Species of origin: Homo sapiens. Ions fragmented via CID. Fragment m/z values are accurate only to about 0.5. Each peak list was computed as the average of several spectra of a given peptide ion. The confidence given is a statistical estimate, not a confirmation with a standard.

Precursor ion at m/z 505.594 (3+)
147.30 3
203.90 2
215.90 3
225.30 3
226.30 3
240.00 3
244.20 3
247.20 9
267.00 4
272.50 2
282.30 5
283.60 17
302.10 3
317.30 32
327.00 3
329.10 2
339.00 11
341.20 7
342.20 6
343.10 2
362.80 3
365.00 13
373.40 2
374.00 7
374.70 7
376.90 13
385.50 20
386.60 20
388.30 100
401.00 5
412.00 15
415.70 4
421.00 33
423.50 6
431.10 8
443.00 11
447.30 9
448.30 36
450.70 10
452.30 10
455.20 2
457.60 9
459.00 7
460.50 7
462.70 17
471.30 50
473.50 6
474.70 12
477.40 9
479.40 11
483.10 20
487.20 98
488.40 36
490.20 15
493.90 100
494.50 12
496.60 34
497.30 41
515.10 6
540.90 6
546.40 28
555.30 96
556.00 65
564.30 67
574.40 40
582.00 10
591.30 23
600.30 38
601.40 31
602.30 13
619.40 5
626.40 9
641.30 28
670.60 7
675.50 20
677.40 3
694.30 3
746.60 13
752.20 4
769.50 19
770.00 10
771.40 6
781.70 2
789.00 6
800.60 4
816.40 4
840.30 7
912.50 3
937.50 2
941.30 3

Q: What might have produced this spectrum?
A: SQNRDPAATSVAAAR - 99%

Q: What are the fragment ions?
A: 388.30 -> y4 | 487.20 -> y5 | 564.30 -> b11++ | 471.30 -> b9++ | 574.40 -> y6 | 488.40 -> y5 M+1 | 421.00 -> b8++ | 317.30 -> y3 | 385.50 -> b7++ | 675.50 -> y7 | 769.50 -> b7 | 412.00 -> b8-H2O++ | 746.60 -> y8 | 626.40 -> b13-H2O++ | 374.00 -> y8++

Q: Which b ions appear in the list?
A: b7, b8, b9 and b11.

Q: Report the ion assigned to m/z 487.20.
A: mz=487.20; ion=y5; description=the last 5 residues (VAAAR), charge 1+

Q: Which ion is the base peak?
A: mz=388.30; ion=y4; description=the last 4 residues (AAAR), charge 1+